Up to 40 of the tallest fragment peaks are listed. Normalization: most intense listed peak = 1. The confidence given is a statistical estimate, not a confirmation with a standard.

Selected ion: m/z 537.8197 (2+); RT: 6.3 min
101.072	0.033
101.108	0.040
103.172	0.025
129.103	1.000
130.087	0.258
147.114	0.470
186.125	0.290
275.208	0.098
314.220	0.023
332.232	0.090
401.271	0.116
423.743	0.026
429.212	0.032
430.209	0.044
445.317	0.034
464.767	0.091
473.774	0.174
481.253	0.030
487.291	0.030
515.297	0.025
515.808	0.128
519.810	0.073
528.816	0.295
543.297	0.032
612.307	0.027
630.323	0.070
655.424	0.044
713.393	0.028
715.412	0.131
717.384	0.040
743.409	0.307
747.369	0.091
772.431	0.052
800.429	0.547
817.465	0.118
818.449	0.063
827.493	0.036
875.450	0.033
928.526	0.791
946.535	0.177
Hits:
1. TGDRLSLGKK (0.99)
Modifications: none
Share of listed intensity explained: 81%
Cleavages seen: 8 of 9
Taxon: Acididesulfobacillus acetoxydans
Neutral mass: 1073.625 Da
Fragment assignments:
y1	147.11
y2	275.21
y3	332.23
y4	445.32
y7 2+	401.27
y9 2+	487.29
b4	430.21
b5	543.30
b6	630.32
b7	743.41
b8	800.43
b9	928.53
b9 2+	464.77
y1-H2O	129.10
y1-NH3	130.09
y6-H2O 2+	314.22
b6-H2O	612.31
a5	515.30
a7	715.41
a8	772.43
parent-H2O 2+	528.82
int GK	186.13
imm. K	101.11

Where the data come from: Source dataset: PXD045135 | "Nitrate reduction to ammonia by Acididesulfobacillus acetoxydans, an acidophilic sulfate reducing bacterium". Source species: Acididesulfobacillus acetoxydans. Experimental condition: strain: DSM 29876; material: cells; medium: anoxic basal medium with glycerol and yeast extract; time: mid-exponential phase; treatment: nitrate as electron acceptor (20 mM nitrate). The proteins had been digested by trypsin. Acquisition details: instrument Orbitrap Exploris 480, fragmentation HCD.